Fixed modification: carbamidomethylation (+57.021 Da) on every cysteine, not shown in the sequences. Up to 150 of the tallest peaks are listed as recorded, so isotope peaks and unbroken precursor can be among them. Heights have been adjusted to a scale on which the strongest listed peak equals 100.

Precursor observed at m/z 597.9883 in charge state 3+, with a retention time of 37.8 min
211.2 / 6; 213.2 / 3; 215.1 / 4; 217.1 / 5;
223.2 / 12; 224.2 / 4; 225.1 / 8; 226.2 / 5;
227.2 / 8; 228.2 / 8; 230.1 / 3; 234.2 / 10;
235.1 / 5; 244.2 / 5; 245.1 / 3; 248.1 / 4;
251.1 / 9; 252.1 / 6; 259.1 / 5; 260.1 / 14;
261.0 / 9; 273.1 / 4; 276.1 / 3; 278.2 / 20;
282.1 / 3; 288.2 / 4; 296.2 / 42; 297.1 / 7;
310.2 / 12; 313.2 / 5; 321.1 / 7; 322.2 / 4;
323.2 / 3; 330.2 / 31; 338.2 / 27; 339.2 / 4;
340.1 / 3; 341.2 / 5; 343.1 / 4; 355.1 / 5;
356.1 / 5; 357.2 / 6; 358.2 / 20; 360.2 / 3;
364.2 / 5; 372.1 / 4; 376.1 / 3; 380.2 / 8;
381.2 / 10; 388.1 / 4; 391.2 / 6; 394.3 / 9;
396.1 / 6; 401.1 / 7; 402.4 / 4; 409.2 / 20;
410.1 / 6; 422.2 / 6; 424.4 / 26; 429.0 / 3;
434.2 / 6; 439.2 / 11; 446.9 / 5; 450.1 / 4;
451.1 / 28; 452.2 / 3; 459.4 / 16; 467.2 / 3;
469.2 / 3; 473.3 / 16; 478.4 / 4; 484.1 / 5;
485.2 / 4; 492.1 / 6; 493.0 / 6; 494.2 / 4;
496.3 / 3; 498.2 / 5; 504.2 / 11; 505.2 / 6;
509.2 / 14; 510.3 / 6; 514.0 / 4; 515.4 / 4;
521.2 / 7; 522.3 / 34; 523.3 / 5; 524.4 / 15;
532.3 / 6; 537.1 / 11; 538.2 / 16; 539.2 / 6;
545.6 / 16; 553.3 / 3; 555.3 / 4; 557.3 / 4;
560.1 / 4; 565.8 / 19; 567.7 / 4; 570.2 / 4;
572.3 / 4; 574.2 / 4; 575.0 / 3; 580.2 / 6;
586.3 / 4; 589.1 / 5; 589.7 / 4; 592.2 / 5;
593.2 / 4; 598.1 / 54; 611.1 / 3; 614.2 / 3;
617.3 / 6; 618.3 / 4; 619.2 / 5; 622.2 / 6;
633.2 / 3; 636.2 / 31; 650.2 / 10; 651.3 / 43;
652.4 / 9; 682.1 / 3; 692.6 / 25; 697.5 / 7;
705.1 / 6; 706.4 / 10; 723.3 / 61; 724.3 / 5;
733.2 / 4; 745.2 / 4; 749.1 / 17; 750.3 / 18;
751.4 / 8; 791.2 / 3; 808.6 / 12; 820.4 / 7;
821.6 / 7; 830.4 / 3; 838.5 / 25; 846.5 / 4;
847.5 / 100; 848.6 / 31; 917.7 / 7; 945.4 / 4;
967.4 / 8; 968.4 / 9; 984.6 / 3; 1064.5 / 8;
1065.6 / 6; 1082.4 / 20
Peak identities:
847.5 → y7
651.3 → y5
296.2 → b3
848.6 → y7 M+1
636.2 → b6
424.4 → y7^2 or y11^3
692.6 → y12^2
409.2 → b4
750.3 → y6
749.1 → y13^2
538.2 → y4
473.3 → b9^2
545.6 → y14^3
504.2 → b5-18
439.2 → y3
381.2 → a4 or b11^3
652.4 → y5 M+1
410.1 → b4 M+1
539.2 → y4 M+1
945.4 → b9
276.1 → y2
Best hit: ASHILNDGHPVLVYTR (almost certain)
Molecular formula: C80H126N24O23; Calculated mass: 1790.9428 Da; Intensity explained: 31%; Bond coverage: 10 of 15; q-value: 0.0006; From protein: Uncharacterized oxidoreductase YkwC (ykwC, O34948); Position in protein: 18-33; Organism: Bacillus subtilis; Precursor neutral mass: 1790.943 Da; Order not shown by the fragments: A1-S2, L5-N6, D7-H9, T15-R16

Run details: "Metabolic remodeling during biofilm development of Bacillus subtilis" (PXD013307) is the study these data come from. organism=Bacillus subtilis subsp. subtilis NCIB 3610 = ATCC 6051 = DSM 10. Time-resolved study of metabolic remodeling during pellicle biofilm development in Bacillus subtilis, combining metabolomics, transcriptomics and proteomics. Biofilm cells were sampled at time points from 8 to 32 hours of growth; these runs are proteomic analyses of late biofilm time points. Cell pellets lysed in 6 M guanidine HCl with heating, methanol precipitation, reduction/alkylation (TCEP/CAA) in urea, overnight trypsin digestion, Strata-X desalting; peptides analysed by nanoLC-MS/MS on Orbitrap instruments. Sample conditions: strain: NCIB 3610; material: pellicle biofilm cells; time: 28 h. For digestion, trypsin was used. How were the ions fragmented? By HCD. Expect fragment mass errors of up to 0.5 m/z.